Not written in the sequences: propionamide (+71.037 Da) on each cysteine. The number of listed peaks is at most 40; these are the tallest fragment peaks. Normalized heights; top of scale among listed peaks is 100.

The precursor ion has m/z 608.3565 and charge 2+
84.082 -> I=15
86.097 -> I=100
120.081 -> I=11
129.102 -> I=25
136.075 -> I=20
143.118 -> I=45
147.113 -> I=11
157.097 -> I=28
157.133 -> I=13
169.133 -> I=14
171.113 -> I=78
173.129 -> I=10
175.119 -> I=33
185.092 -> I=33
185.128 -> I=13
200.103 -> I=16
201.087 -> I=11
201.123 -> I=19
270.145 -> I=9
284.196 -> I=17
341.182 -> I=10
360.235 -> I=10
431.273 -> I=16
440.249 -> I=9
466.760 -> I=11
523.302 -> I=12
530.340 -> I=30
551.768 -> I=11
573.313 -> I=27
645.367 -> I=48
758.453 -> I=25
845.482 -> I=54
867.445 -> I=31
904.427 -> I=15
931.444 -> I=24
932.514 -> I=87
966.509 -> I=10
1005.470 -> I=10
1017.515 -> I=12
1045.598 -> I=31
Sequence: VALSSLDVAGKR
Reliability: 0.99
Modified residues: none; Elemental formula: C52H94N16O17; Bonds covered: 9 of 11; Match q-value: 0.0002; Precursor neutral mass: 1214.698 Da; Order not shown by the fragments: V1-A2, G10-K11
Assignments: 86.10 imm. L/I | 932.51 y9 | 171.11 b2 | 845.48 y8 | 645.37 y6 | 143.12 a2 | 175.12 y1 | 1045.60 y10 | 530.34 y5 | 758.45 y7 | 201.12 internal LS | 284.20 b3 | 431.27 y4 | 84.08 imm. K-NH3 | 185.13 internal AL | 157.13 internal AL-CO | 523.30 y10²⁺ | 466.76 y9²⁺ | 360.24 y3 | 173.13 internal LS-CO | 440.25 b5-H2O

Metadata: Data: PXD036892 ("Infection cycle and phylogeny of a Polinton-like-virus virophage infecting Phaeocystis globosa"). Proteins were proteolysed with trypsin. The peptide ions were fragmented by HCD.